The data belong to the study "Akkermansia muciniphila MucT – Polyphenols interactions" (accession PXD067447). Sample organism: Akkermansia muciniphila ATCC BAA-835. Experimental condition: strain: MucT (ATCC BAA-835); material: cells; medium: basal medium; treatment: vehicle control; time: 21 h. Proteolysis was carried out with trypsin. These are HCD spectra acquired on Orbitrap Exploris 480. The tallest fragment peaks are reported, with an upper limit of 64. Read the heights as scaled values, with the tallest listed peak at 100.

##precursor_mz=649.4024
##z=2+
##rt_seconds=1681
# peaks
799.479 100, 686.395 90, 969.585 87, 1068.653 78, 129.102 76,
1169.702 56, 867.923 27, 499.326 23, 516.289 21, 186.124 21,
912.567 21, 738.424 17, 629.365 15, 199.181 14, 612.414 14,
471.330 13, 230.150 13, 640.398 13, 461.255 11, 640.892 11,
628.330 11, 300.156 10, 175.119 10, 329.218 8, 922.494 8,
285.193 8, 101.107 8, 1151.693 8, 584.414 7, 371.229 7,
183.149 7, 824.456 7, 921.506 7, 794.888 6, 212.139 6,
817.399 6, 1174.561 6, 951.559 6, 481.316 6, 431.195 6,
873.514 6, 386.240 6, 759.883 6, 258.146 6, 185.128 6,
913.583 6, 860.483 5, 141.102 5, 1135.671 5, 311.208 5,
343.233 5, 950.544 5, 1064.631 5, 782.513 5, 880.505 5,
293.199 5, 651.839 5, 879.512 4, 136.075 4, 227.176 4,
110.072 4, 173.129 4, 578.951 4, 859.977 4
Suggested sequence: KTVGIIGLGNIGR [secure, 99%]
Modified residues: none
Elemental formula: C57H104N18O16
Calculated monoisotopic mass: 1296.7878 Da
Mass error: +1.9 ppm
Bonds covered: 8 of 12
Protein's organism: Akkermansia muciniphila
Neutral mass: 1296.790 Da
Residues whose order the peaks leave open: G7-L8, G9-G12
Explained peaks: [(175.119, "y1"), (516.289, "y5"), (686.395, "y7"), (799.479, "y8"), (912.567, "y9"), (969.585, "y10"), (1068.653, "y11"), (1169.702, "y12"), (230.150, "b2"), (329.218, "b3"), (386.240, "b4"), (499.326, "b5"), (612.414, "b6"), (782.513, "b8"), (1151.693, "y12-H2O"), (212.139, "b2-H2O"), (311.208, "b3-H2O"), (481.316, "b5-H2O"), (101.107, "a1"), (471.330, "a5"), (584.414, "a6"), (640.398, "precursor-H2O++"), (640.892, "precursor-NH3++"), (199.181, "int. II-CO"), (227.176, "int. II"), (258.146, "int. TVG"), (371.229, "int. TVGI")]